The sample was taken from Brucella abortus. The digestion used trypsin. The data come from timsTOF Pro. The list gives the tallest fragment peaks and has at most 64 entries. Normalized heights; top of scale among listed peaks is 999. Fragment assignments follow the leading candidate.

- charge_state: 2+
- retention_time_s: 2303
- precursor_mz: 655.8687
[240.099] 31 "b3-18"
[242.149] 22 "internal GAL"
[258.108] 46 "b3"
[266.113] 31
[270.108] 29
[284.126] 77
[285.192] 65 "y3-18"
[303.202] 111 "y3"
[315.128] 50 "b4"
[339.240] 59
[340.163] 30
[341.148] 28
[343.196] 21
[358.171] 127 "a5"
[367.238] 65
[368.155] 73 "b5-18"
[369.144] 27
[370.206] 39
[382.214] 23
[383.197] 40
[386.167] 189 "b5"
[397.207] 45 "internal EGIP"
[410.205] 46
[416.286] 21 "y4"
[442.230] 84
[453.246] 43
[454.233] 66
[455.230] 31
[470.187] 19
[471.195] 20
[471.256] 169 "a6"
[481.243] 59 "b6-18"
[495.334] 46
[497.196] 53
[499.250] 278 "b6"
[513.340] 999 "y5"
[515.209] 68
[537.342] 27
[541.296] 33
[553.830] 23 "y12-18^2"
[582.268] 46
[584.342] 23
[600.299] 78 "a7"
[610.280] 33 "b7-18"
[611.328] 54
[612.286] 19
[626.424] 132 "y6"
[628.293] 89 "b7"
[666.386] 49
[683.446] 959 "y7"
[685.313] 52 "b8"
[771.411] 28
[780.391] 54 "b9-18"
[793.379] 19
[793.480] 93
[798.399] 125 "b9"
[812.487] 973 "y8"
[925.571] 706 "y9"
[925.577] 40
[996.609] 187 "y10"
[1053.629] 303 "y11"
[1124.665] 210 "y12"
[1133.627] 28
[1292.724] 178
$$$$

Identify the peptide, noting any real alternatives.
GEAGALEGIPLGVK
Estimated probability: 99%

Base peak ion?
m/z 513.340 is identified as y5, representing the last 5 residues (PLGVK), charge 1+.

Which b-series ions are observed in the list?
b3, b4, b5, b6, b7, b8 and b9.